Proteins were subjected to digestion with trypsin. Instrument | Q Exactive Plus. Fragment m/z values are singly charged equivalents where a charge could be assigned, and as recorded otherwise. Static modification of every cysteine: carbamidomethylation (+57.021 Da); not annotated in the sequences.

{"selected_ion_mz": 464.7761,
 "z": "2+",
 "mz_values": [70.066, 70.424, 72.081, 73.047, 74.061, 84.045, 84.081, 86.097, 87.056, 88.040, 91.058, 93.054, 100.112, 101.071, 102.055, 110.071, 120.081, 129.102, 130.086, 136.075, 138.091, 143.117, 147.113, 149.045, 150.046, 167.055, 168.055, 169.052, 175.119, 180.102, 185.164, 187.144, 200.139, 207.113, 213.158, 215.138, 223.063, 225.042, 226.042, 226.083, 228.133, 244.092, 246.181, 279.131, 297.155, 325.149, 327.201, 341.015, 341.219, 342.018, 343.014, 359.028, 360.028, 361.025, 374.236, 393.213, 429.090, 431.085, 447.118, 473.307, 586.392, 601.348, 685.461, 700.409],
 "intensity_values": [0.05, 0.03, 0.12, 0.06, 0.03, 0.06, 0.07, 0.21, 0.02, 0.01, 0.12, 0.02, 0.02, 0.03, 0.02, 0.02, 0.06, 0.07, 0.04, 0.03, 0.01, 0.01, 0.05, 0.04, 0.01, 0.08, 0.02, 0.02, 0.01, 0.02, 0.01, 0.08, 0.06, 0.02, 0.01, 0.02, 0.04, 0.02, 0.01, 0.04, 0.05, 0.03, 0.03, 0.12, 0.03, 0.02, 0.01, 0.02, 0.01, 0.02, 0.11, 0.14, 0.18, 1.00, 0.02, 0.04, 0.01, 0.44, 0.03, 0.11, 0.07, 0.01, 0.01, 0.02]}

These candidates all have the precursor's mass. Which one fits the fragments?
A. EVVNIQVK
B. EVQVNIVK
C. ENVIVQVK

ENVIVQVK, option C. Tally of matched b and y ions: 3 for A, 3 for B and 7 for C.

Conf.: 0.99
Ions assigned:
immonium V 72.081
immonium E-H2O 84.045
immonium K-NH3 84.081
immonium L/I 86.097
immonium N 87.056
immonium Q 101.071
a1 102.055
y1-H2O 129.102
y1-NH3 130.086
y1 147.113
b2-H2O 226.083
b2 244.092
y2 246.181
b3-H2O 325.149
y3 374.236
y4 473.307
y5 586.392
y6 685.461